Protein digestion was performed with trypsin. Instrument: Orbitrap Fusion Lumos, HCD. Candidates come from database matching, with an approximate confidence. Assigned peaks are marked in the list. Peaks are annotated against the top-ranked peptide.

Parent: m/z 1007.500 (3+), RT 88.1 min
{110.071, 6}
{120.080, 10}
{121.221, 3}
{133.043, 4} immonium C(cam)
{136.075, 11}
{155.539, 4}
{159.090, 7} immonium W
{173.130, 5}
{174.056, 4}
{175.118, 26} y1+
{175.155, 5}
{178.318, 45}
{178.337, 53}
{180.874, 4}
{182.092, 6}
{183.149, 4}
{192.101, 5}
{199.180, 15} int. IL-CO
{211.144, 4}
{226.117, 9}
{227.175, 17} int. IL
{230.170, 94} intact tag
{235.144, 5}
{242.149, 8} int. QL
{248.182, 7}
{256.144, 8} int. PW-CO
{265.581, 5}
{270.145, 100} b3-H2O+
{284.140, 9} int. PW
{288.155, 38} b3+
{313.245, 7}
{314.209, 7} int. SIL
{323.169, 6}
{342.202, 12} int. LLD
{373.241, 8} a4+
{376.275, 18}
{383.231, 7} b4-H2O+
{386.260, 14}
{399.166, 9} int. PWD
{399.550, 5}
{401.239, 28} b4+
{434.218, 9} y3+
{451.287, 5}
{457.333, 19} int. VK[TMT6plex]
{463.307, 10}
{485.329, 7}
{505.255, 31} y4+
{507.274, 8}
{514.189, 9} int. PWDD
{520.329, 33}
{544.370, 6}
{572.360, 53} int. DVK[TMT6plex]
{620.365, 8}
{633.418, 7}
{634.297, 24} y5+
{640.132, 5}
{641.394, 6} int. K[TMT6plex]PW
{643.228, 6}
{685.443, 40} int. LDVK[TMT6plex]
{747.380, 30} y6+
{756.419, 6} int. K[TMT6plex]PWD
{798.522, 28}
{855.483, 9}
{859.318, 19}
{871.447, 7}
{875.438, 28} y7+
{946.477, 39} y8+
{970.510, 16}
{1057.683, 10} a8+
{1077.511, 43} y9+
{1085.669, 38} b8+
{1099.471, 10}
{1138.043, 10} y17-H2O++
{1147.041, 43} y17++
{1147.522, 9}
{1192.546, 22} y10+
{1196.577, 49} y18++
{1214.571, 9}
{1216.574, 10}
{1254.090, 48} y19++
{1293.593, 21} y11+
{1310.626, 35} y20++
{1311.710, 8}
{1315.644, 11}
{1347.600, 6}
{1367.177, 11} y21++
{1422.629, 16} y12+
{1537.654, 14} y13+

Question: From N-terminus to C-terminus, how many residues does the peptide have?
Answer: The peptide has 24 residues.

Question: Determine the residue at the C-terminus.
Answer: That is arginine (R).

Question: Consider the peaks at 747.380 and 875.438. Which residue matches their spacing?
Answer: Gap of 128.058 observed, consistent with residue mass 128.059 for glutamine (Q).

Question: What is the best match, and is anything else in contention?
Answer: SSILLDVK[TMT6plex]PWDDETDMAQLEAC[Carbamidomethyl]VR
P(correct): 0.99

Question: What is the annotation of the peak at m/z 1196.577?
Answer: The peak at m/z 1196.577 is y18++: the last 18 residues (VKPWDDETDMAQLEACVR), charge 2+.